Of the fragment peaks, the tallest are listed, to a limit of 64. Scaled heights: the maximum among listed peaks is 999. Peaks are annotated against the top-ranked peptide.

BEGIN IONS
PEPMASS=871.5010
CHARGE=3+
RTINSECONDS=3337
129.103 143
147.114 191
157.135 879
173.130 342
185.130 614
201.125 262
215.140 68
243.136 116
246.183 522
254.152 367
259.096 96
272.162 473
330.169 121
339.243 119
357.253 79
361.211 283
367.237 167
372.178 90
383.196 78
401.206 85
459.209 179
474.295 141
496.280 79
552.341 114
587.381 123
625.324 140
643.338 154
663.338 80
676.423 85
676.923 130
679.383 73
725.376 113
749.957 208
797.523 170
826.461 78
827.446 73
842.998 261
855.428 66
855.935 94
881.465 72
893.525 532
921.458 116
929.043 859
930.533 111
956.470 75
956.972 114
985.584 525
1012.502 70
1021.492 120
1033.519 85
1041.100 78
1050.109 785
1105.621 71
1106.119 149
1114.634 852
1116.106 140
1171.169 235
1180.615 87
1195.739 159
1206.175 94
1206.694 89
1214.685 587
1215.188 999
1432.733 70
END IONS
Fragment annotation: 129.103 (y1-H2O); 147.114 (y1); 157.135 (a2); 173.130 (internal LS-CO); 185.130 (b2); 201.125 (internal LS); 215.140 (internal LE-CO); 243.136 (internal LE); 246.183 (y2); 254.152 (b3-H2O); 259.096 (internal EE); 272.162 (b3); 330.169 (internal SLE); 361.211 (y3); 367.237 (b4-H2O); 372.178 (internal LEE); 459.209 (internal SLEE); 474.295 (y4); 496.280 (b5-H2O); 552.341 (internal PILID); 587.381 (y5); 625.324 (b6-H2O); 643.338 (b6); 676.423 (y12++); 676.923 (y12++ M+1); 749.957 (y13++); 797.523 (y7); 842.998 (y14++); 893.525 (y15++); 929.043 (y16++); 985.584 (y17++); 1041.100 (y18-H2O++); 1050.109 (y18++); 1105.621 (y19-H2O++); 1106.119 (y19-NH3++); 1114.634 (y19++); 1171.169 (y20++); 1195.739 (y11); 1206.175 (y21-NH3++); 1214.685 (y21++); 1215.188 (y21++ M+1)
Top hit: ALSLEELATWFRPTVTPILIDVK
Probability: 99%
Monoisotopic mass: 2611.4625 Da
Explained intensity: 86%
Cleavages seen: 17 of 22
Protein match: Nucleotide sugar dehydrogenase (C3Y92_04080, A0A4V0YQI9)

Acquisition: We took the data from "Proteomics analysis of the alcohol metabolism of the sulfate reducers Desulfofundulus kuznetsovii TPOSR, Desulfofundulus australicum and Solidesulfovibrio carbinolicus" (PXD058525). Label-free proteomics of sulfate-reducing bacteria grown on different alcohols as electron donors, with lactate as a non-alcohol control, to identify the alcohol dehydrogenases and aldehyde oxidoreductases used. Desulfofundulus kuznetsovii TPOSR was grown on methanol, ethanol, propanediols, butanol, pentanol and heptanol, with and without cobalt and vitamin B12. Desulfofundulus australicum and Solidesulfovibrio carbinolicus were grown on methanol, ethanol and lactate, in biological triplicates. Sample conditions: material: cells; genotype: wild type; treatment: electron donor: methanol; dose: 20 mM; medium: sulfate basal medium with cobalt and vitamin B12; time: mid-exponential phase. Proteins were subjected to digestion with trypsin. The fragmentation method was HCD, and the measurements were made on Orbitrap Exploris 480.